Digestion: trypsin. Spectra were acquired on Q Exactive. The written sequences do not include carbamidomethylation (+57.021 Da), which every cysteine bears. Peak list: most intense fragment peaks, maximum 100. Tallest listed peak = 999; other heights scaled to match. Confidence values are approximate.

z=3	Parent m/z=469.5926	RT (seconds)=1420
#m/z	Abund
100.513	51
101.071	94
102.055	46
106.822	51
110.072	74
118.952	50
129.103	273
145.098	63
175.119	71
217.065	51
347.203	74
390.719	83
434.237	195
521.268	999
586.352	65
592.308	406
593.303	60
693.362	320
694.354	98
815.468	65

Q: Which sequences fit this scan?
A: KKDLTQTASSTAR (secure)

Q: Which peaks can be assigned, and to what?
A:
m/z 521.268: y5
m/z 592.308: y6
m/z 693.362: y7
m/z 129.103: b2(2+)
m/z 434.237: y4
m/z 101.071: imm. Q
m/z 347.203: y3
m/z 175.119: y1
m/z 815.468: b7
m/z 586.352: b5

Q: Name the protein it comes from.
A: Myoferlin (MYOF, Q9NZM1, Homo sapiens), residues 1028 to 1040; it is shared, with other genes numbering 1.

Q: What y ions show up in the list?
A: y1, y3, y4, y5, y6 and y7.

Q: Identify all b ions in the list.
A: b2, b5 and b7.

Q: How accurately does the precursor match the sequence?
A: Calculation gives m/z 469.5914, hence an error of +2.5 ppm.